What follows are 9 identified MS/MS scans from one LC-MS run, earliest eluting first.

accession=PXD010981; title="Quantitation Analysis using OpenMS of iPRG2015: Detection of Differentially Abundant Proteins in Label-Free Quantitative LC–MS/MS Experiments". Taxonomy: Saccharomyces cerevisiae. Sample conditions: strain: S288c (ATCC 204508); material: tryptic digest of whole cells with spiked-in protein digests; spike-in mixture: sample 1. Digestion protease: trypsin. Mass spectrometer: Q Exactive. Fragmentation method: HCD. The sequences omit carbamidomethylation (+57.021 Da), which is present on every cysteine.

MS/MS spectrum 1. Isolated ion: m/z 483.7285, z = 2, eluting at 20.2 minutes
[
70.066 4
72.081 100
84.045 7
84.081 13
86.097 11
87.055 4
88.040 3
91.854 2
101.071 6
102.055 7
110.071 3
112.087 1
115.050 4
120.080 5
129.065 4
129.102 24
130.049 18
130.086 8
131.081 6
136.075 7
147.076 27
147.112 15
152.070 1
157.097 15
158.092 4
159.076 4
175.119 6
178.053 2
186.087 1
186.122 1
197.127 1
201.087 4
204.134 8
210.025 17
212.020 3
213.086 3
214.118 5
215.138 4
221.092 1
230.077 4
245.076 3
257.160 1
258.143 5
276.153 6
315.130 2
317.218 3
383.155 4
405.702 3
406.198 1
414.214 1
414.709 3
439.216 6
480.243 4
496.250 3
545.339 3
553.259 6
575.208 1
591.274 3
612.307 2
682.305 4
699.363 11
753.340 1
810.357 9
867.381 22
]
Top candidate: VGGAENYEK
Reliability: 0.99
Share of listed intensity explained: 61%
Source protein: Aminopeptidase 2, mitochondrial (APE2, P32454)
Order taken from the database: none
Assigned peaks:
m/z 147.112: y1
m/z 276.153: y2
m/z 439.216: y3
m/z 553.259: y4
m/z 682.305: y5
m/z 753.340: y6
m/z 810.357: y7
m/z 867.381: y8
m/z 157.097: b2
m/z 214.118: b3
m/z 130.086: y1-NH3
m/z 258.143: y2-H2O
m/z 129.102: a2
m/z 186.122: a3
m/z 101.071: internal GA-CO
m/z 115.050: internal GG
m/z 129.065: internal GA
m/z 186.087: internal GGA
m/z 201.087: internal AE
m/z 315.130: internal AEN
m/z 72.081: imm. V
m/z 84.045: imm. E-H2O
m/z 84.081: imm. K-NH3
m/z 87.055: imm. N
m/z 102.055: imm. E
m/z 136.075: imm. Y

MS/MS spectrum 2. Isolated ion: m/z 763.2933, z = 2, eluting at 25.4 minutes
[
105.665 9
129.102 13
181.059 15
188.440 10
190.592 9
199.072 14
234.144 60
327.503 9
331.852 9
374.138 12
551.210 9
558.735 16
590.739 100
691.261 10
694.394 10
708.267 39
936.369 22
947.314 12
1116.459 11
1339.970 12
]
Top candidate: ESEPM[Oxidation]EVDEDDSK
Reliability: 0.90
Share of listed intensity explained: 69%
Source protein: Heat shock protein STI1 (STI1, P15705)
Order taken from the database: E1-E3, P4-M5, E6-V7, D8-D11, S12-K13
Assigned peaks:
m/z 234.144: y2
m/z 708.267: y6
m/z 936.369: y8
m/z 590.739: y10++
m/z 129.102: y1-H2O
m/z 558.735: y10-CH4SO++
m/z 199.072: b2-H2O
m/z 374.138: internal EPM[Oxidation]

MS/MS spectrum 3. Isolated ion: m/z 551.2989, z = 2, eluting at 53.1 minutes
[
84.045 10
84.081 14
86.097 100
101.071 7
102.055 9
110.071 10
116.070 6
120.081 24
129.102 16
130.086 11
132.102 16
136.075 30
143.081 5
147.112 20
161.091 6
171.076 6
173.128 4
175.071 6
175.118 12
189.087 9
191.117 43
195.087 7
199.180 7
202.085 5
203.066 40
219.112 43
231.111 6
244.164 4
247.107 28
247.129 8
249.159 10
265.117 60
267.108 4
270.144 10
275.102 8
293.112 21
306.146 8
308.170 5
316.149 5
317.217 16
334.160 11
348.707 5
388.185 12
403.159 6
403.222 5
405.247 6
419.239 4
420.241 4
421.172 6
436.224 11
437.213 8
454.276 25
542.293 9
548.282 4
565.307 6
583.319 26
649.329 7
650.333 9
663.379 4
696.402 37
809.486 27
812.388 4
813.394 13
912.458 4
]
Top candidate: EYLLEHGLK
Reliability: 0.99
Share of listed intensity explained: 55%
Source protein: Imidazole glycerol phosphate synthase hisHF (HIS7, P33734)
Order taken from the database: E1-Y2, G7-L8
Assigned peaks:
m/z 147.112: y1
m/z 317.217: y3
m/z 454.276: y4
m/z 583.319: y5
m/z 696.402: y6
m/z 348.707: y6++
m/z 809.486: y7
m/z 405.247: y7++
m/z 293.112: b2
m/z 129.102: y1-H2O
m/z 130.086: y1-NH3
m/z 565.307: y5-H2O
m/z 275.102: b2-H2O
m/z 388.185: b3-H2O
m/z 102.055: a1
m/z 265.117: a2
m/z 542.293: prec-H2O++
m/z 195.087: internal HG
m/z 267.108: internal EH
m/z 308.170: internal HGL
m/z 437.213: internal LEHG
m/z 84.045: imm. E-H2O
m/z 84.081: imm. K-NH3
m/z 86.097: imm. L/I
m/z 110.071: imm. H
m/z 136.075: imm. Y

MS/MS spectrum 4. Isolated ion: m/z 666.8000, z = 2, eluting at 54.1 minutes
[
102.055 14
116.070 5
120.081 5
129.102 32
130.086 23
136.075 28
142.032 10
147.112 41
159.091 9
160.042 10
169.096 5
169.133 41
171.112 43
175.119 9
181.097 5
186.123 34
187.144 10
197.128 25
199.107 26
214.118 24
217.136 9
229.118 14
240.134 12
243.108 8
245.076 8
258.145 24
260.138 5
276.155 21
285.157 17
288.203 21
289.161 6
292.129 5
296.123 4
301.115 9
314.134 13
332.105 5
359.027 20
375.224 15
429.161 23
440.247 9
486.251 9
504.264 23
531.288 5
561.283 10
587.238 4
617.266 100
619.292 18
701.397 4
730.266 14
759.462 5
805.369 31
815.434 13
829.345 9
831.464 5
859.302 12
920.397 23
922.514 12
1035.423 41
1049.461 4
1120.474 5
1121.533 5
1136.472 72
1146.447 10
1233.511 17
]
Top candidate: VPTDDWDEVEK
Reliability: 0.99
Share of listed intensity explained: 65%
Source protein: ATP-dependent RNA helicase DBP5 (DBP5, P20449)
Order taken from the database: none
Assigned peaks:
m/z 147.112: y1
m/z 276.155: y2
m/z 375.224: y3
m/z 504.264: y4
m/z 619.292: y5
m/z 805.369: y6
m/z 920.397: y7
m/z 1035.423: y8
m/z 1136.472: y9
m/z 617.266: y10++
m/z 197.128: b2
m/z 129.102: y1-H2O
m/z 130.086: y1-NH3
m/z 258.145: y2-H2O
m/z 486.251: y4-H2O
m/z 169.133: a2
m/z 171.112: internal PT-CO
m/z 181.097: internal PT-H2O
m/z 199.107: internal PT
m/z 229.118: internal EV
m/z 245.076: internal DE
m/z 296.123: internal PTD-H2O
m/z 314.134: internal PTD
m/z 332.105: internal TDD
m/z 429.161: internal PTDD
m/z 730.266: internal PTDDWD
m/z 102.055: imm. E
m/z 159.091: imm. W

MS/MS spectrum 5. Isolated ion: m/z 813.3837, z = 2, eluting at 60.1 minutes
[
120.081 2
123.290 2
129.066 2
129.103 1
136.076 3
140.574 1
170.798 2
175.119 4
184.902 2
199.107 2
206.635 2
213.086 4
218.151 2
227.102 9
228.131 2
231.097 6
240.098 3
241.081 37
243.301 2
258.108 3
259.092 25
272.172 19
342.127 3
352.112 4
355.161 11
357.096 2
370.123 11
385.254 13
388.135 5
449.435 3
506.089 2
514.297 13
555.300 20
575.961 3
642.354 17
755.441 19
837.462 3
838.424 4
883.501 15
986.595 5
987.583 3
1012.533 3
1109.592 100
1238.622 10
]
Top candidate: EEEEPEQLQELPR
Reliability: 0.99
Share of listed intensity explained: 85%
Source protein: Myosin tail region-interacting protein MTI1 (BBC1, P47068)
Order taken from the database: none
Assigned peaks:
m/z 175.119: y1
m/z 272.172: y2
m/z 385.254: y3
m/z 514.297: y4
m/z 642.354: y5
m/z 755.441: y6
m/z 883.501: y7
m/z 1012.533: y8
m/z 1109.592: y9
m/z 555.300: y9++
m/z 1238.622: y10
m/z 259.092: b2
m/z 388.135: b3
m/z 241.081: b2-H2O
m/z 370.123: b3-H2O
m/z 231.097: a2
m/z 199.107: internal EP-CO
m/z 227.102: internal EP
m/z 240.098: internal EQ-H2O
m/z 258.108: internal EQ
m/z 355.161: internal PEQ

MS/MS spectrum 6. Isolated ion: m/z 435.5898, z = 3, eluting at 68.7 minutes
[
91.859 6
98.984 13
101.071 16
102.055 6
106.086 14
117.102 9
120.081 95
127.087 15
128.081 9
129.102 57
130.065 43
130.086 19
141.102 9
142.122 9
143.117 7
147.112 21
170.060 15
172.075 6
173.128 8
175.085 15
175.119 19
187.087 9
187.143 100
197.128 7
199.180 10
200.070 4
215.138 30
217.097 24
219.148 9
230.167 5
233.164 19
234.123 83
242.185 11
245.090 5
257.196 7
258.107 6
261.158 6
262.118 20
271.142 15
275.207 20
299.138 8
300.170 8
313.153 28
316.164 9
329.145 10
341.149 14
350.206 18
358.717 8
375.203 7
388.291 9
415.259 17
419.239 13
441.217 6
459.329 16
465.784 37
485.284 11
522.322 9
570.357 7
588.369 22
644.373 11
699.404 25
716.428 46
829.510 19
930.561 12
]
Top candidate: NFITIQEALKK
Reliability: 0.99
Share of listed intensity explained: 68%
Source protein: Cysteine--tRNA ligase (YNL247W, P53852)
Order taken from the database: N1-F2
Assigned peaks:
m/z 147.112: y1
m/z 275.207: y2
m/z 388.291: y3
m/z 459.329: y4
m/z 230.167: y4++
m/z 588.369: y5
m/z 716.428: y6
m/z 358.717: y6++
m/z 829.510: y7
m/z 415.259: y7++
m/z 930.561: y8
m/z 465.784: y8++
m/z 522.322: y9++
m/z 262.118: b2
m/z 375.203: b3
m/z 129.102: y1-H2O
m/z 130.086: y1-NH3
m/z 257.196: y2-H2O
m/z 570.357: y5-H2O
m/z 699.404: y6-NH3
m/z 350.206: y6-NH3++
m/z 245.090: b2-NH3
m/z 234.123: a2
m/z 187.143: internal IT-CO
m/z 197.128: internal IT-H2O
m/z 215.138: internal IT
m/z 233.164: internal FI-CO
m/z 242.185: internal LK
m/z 258.107: internal QE
m/z 261.158: internal FI
m/z 329.145: internal QEA
m/z 101.071: imm. Q
m/z 102.055: imm. E
m/z 120.081: imm. F

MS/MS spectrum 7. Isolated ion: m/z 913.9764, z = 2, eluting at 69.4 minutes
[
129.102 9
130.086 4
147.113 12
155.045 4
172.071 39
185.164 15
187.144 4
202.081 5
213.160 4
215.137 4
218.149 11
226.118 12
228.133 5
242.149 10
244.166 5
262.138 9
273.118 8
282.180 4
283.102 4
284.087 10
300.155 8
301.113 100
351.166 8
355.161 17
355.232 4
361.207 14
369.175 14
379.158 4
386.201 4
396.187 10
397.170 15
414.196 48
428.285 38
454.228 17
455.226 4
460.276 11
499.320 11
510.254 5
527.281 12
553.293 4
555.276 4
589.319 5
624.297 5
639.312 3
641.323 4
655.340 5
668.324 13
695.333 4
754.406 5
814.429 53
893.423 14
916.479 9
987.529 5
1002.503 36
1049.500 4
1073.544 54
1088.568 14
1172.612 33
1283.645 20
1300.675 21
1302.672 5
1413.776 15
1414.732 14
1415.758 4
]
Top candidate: NGEIIQVASTPQEVVDK
Reliability: 0.99
Share of listed intensity explained: 73%
Source protein: LOG family protein YJL055W (YJL055W, P47044)
Order taken from the database: N1-G2, S9-T10, P11-Q12
Assigned peaks:
m/z 147.113: y1
m/z 262.138: y2
m/z 361.207: y3
m/z 460.276: y4
m/z 589.319: y5
m/z 814.429: y7
m/z 1002.503: y9
m/z 1073.544: y10
m/z 1172.612: y11
m/z 1300.675: y12
m/z 172.071: b2
m/z 301.113: b3
m/z 414.196: b4
m/z 527.281: b5
m/z 655.340: b6
m/z 754.406: b7
m/z 129.102: y1-H2O
m/z 130.086: y1-NH3
m/z 1283.645: y12-NH3
m/z 155.045: b2-NH3
m/z 283.102: b3-H2O
m/z 284.087: b3-NH3
m/z 396.187: b4-H2O
m/z 397.170: b4-NH3
m/z 510.254: b5-NH3
m/z 273.118: a3
m/z 386.201: a4
m/z 226.118: internal PQ
m/z 228.133: internal QV
m/z 242.149: internal IQ
m/z 300.155: internal GEI
m/z 355.161: internal PQE
m/z 355.232: internal IIQ
m/z 454.228: internal PQEV
m/z 553.293: internal PQEVV
m/z 668.324: internal PQEVVD

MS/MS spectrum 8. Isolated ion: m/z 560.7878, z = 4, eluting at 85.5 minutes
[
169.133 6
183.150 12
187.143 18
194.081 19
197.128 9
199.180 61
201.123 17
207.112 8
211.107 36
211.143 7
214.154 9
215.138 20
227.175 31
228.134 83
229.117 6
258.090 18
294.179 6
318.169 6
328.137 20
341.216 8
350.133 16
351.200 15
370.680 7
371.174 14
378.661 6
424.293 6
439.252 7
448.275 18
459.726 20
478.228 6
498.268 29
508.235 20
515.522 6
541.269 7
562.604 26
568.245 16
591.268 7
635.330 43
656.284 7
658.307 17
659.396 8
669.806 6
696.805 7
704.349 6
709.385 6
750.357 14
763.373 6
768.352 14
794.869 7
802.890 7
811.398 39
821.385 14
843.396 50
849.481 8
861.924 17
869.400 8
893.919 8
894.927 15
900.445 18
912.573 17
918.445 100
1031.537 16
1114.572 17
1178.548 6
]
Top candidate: VQLLTPCLHM[Oxidation]LPADHFGFK
Reliability: 0.98
Share of listed intensity explained: 74%
Source protein: Lysine--tRNA ligase, cytoplasmic (KRS1, P15180)
Order taken from the database: V1-Q2, C7-L8, F18-K19
Assigned peaks:
m/z 294.179: y2
m/z 351.200: y3
m/z 498.268: y4
m/z 635.330: y5
m/z 318.169: y5++
m/z 750.357: y6
m/z 821.385: y7
m/z 918.445: y8
m/z 459.726: y8++
m/z 1031.537: y9
m/z 1178.548: y10
m/z 658.307: y11++
m/z 794.869: y13++
m/z 843.396: y14++
m/z 562.604: y14+++
m/z 893.919: y15++
m/z 228.134: b2
m/z 341.216: b3
m/z 900.445: y8-H2O
m/z 811.398: y14-CH4SO++
m/z 861.924: y15-CH4SO++
m/z 211.107: b2-NH3
m/z 183.150: internal LP-CO
m/z 187.143: internal LT-CO
m/z 197.128: internal LT-H2O
m/z 199.180: internal LL-CO
m/z 211.143: internal LP
m/z 215.138: internal LT
m/z 227.175: internal LL
m/z 258.090: internal PC
m/z 371.174: internal PCL
m/z 508.235: internal PCLH
m/z 568.245: internal PADHF
m/z 768.352: internal PCLHM[Oxidation]L

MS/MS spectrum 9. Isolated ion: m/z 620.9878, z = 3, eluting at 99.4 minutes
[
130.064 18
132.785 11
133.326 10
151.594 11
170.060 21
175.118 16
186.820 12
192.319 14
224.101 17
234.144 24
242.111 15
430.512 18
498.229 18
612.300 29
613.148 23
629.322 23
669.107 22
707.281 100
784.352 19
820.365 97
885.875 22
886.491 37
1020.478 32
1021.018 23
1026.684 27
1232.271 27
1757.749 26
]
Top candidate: ISNTAAALVSLLDENDSK
Reliability: 0.90
Share of listed intensity explained: 43%
Source protein: Nucleoporin NUP60 (NUP60, P39705)
Order taken from the database: I1-A7, L8-V9, S10-L11, D13-D16, S17-K18
Assigned peaks:
m/z 234.144: y2
m/z 707.281: y6
m/z 820.365: y7
m/z 1020.478: y9
m/z 629.322: b7
m/z 612.300: b7-NH3